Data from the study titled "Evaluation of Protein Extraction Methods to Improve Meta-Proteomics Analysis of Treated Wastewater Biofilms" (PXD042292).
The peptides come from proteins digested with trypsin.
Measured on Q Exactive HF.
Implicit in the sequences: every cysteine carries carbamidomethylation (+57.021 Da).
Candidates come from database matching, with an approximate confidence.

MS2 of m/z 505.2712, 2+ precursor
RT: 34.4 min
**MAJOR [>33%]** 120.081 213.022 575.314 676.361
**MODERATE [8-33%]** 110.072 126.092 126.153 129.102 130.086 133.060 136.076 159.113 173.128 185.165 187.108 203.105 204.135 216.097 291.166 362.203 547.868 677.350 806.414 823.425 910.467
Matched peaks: {"imm F": 120.081, "y1-H2O": 129.102, "y1-NH3": 130.086, "a2": 159.113, "b2": 187.108, "y2": 204.135, "internal TGG": 216.097, "y3": 291.166, "y4": 362.203, "y7": 575.314, "y8": 676.361, "b9": 806.414, "y9": 823.425, "y10": 910.467}
Interpretation: VSFTGGVASGK - 99%
Modified residues: none
Formula: C44H72N12O15
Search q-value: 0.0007
From protein: Betaine aldehyde dehydrogenase (betB, Q7AH91)
Residues: 225-235
Precursor neutral mass: 1008.528 Da
Stretches of unproven order: G5-V7, G10-K11